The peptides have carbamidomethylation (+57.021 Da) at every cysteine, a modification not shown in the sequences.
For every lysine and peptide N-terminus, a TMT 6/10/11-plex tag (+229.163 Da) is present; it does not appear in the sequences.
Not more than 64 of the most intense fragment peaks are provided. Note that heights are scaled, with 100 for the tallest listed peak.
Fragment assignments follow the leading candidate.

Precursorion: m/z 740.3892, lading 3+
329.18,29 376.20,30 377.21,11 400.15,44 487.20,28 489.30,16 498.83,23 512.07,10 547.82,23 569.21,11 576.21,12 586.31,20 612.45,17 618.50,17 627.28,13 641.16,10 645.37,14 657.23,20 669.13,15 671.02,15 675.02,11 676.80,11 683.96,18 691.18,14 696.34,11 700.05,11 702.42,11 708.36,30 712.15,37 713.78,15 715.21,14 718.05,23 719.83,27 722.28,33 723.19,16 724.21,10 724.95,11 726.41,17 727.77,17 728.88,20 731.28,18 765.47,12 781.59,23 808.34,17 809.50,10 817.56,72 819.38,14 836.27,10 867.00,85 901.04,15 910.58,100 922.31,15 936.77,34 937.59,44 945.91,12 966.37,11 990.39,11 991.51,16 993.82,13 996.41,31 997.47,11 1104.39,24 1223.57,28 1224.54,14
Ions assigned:
y3	329.18
y4	400.15
y5	487.20
y10^2	498.83
y6-NH3	569.21
y6	586.31
b9^2	612.45
y13^2	627.28
y7	657.23
y15^2	765.47
b13-H2O^2	808.34
b13^2	817.56
b5	819.38
b14^2	867.00
b15^2	910.58
b16^2	945.91
b6	966.37
y10	996.41
y10 isotope	997.47
b9	1223.57
b9 isotope	1224.54
Likeliest peptide: AFLEEFGAEPELAVSAPGR
P(correct): 0.99
Modifications: only the fixed ones; Formula: C98[13C]4H156N23[15N]O31; Backbone bonds with an ion: 9 of 18; Precursor neutral mass: 2218.146 Da

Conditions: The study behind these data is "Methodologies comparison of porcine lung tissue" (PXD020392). The sample was sourced from Sus scrofa domesticus. Recorded for this sample: material: lung tissue; tmt mix: control and hydrogen sulfide inhalation lung samples; fraction: fraction 4. Digestion was done with trypsin. These are CID spectra acquired on Orbitrap Fusion Lumos. Low-resolution MS/MS; allow 0.5 m/z on fragment masses.